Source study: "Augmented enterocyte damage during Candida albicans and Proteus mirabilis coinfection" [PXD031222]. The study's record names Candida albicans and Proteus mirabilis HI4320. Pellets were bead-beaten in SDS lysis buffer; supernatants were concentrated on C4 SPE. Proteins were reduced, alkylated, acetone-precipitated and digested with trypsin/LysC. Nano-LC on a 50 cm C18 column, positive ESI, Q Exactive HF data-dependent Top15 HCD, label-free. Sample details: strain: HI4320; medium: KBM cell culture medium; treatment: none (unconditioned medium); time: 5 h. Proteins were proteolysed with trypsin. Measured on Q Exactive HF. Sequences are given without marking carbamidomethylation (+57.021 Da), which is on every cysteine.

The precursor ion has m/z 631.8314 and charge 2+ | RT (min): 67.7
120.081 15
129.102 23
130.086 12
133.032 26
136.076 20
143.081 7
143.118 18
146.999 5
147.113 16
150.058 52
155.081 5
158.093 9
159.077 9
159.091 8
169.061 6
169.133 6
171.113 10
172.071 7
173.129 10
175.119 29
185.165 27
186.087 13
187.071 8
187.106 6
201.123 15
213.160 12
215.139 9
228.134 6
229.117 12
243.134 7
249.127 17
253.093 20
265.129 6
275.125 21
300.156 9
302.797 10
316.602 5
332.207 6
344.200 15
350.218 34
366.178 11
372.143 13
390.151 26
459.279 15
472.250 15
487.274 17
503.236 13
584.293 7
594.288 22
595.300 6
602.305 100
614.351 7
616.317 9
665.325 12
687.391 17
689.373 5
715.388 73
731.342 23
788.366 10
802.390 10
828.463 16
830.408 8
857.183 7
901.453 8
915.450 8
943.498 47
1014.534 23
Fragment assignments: {"143.118": "AV-CO internal", "150.058": "y1", "159.077": "DA-CO internal", "171.113": "AV internal", "185.165": "a2", "187.071": "DA internal", "201.123": "DI-CO internal", "213.160": "b2", "229.117": "DI internal", "249.127": "y2", "253.093": "HD internal", "275.125": "HH internal", "300.156": "IDA internal", "332.207": "b3-H2O", "350.218": "b3", "366.178": "HDI internal", "390.151": "HHD internal", "459.279": "a4", "472.250": "b8++", "487.274": "b4", "503.236": "HHDI internal", "584.293": "b5-H2O", "602.305": "b5", "687.391": "a6", "715.388": "b6", "828.463": "b7", "943.498": "b8", "1014.534": "b9"}
Match: LVHHDIIDAVM
Est. probability: 99%
Close rivals: n/a
Chemical formula: C56H91N15O16S
Monoisotopic mass: 1261.6489 Da
Mass error: -0.5 ppm
Share of listed intensity explained: 60%
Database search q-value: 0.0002
From protein: ATP-dependent 6-phosphofructokinase (pfkA, B4F159)
Taxon: Proteus mirabilis
Cleavage: one end was not made by the enzyme
Residues the ladder does not order: L1-V2